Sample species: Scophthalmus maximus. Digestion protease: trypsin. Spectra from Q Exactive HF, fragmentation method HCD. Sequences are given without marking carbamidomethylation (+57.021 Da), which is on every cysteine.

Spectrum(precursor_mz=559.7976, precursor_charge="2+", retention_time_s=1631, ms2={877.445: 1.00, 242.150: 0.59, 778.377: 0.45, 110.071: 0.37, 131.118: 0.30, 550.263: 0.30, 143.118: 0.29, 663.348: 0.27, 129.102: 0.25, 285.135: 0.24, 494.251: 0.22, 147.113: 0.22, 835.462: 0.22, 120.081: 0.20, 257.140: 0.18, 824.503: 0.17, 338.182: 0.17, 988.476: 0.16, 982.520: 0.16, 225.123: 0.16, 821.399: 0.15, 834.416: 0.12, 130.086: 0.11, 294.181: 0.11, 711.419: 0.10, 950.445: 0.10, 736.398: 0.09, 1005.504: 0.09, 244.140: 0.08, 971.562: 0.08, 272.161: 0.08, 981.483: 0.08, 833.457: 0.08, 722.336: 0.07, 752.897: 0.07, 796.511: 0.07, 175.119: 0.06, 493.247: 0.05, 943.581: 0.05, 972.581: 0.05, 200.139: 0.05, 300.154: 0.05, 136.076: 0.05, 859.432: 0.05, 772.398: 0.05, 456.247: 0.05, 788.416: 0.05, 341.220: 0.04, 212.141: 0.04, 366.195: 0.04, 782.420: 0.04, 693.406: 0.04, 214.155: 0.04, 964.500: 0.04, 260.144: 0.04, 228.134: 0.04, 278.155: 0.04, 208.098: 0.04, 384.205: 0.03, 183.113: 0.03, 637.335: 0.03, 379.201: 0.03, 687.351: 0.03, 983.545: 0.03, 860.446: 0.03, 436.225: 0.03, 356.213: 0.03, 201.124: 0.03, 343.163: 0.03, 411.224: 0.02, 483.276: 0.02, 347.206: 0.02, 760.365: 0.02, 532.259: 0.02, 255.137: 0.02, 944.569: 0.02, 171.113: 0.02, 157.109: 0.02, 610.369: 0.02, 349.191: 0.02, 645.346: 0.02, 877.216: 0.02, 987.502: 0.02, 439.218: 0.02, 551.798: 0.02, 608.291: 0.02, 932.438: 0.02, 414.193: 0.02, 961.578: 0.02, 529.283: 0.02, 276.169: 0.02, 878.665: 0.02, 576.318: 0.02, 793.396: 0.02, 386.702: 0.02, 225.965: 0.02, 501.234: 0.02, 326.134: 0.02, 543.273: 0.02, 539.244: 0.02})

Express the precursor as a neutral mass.
1117.581 Da, which is the difference m/z − 1.00728 multiplied by 2.

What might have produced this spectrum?
IQVDIGGGTMK [99%]

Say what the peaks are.
ion	m/z
y1-H2O+	129.102
y1-NH3+	130.086
IG-CO internal	143.118
y1+	147.113
IG internal	171.113
QV-CO internal	200.139
a2+	214.155
b2-NH3+	225.123
QV internal	228.134
b2+	242.150
y2-H2O+	260.144
y2+	278.155
b3+	341.220
QVD internal	343.163
y3+	379.201
y4+	436.225
b4+	456.247
y5+	493.247
y10-H2O++	494.251
y6-H2O+	532.259
y6+	550.263
y7-H2O+	645.346
y7+	663.348
y8-H2O+	760.365
y8+	778.377
y9-H2O+	859.432
y9+	877.445
y10-H2O+	987.502
y10-NH3+	988.476
y10+	1005.504

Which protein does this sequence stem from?
78 kDa glucose-regulated protein (F2P81_016076, A0A6A4SK68), residues 176 to 186 (not unique: other genes encoding it, 2).

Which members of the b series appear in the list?
b2, b3 and b4.

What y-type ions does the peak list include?
y1, y2, y3, y4, y5, y6, y7, y8, y9 and y10.

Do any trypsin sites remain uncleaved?
Zero.